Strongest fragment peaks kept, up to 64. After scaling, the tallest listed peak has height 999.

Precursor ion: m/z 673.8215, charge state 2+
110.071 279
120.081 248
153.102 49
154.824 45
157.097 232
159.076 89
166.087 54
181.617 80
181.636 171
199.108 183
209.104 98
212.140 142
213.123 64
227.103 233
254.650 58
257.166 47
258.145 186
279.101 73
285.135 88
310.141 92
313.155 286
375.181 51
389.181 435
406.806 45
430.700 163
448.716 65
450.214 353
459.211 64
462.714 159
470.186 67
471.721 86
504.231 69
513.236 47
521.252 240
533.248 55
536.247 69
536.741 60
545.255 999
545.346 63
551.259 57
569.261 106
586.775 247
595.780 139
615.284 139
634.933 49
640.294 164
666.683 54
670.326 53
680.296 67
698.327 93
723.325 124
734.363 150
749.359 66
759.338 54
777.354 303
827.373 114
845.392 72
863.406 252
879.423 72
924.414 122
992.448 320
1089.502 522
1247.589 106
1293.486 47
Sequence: VGTPEENVAHFF - 99%
Mods: none
Molecular formula: C62H87N15O19
Share of listed intensity explained: 63%
Bonds covered: 9 of 11
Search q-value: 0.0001
Measured neutral mass: 1345.628 Da
Residues the ladder does not order: V1-G2, N7-V8
Assigned peaks: 110.07 -> imm. H; 120.08 -> imm. F; 157.10 -> b_2; 159.08 -> int GT; 166.09 -> y_1; 199.11 -> int TP; 209.10 -> int AH; 227.10 -> int PE; 258.15 -> b_3; 285.14 -> int HF; 313.16 -> y_2; 450.21 -> y_3; 470.19 -> int PEEN; 521.25 -> y_4; 536.25 -> y_9-H2O++; 536.74 -> y_9-NH3++; 545.26 -> y_9++; 569.26 -> int PEENV; 586.78 -> y_10-H2O++; 595.78 -> y_10++; 615.28 -> y_11-H2O++; 640.29 -> int PEENVA; 734.36 -> y_6; 845.39 -> y_7-H2O; 863.41 -> y_7; 879.42 -> b_9-H2O; 992.45 -> y_8; 1089.50 -> y_9

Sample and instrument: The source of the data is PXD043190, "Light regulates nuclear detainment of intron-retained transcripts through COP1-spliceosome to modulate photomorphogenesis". In terms of species, the sample is from Arabidopsis thaliana. Experimental condition: genotype: DCS1 overexpression (YFP tag); treatment: immunoprecipitation bait DCS1 (YFP tag). The proteins had been digested by trypsin. Mass spectrometer: Orbitrap Fusion. Fragmentation method: HCD.